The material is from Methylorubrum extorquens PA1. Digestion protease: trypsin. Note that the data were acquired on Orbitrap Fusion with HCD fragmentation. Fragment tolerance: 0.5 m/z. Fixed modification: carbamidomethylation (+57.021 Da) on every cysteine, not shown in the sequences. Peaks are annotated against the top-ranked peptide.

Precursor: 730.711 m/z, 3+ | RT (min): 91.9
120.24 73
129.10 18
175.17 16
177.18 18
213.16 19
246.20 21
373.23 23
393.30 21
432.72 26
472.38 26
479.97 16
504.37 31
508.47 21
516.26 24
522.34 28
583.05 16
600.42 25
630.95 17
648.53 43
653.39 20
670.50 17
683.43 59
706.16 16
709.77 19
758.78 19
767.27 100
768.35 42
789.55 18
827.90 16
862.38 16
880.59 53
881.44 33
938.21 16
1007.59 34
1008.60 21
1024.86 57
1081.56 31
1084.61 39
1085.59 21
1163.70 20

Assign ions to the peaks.
120.24 (F immonium), 175.17 (y1), 213.16 (b2), 246.20 (y2), 373.23 (b7^2+), 393.30 (y3), 504.37 (b9^2+), 522.34 (y4), 648.53 (b6), 653.39 (y5), 767.27 (y6), 768.35 (y6 iso1), 880.59 (y7), 881.44 (y7 iso1), 1007.59 (b9), 1084.61 (y9), 1085.59 (y9 iso1), 1163.70 (b11)

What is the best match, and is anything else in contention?
LVIHNAPFDVGFLNMEFAR (99%)

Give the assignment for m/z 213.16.
That peak, m/z 213.16, is b2: the first 2 residues (LV), charge 1+.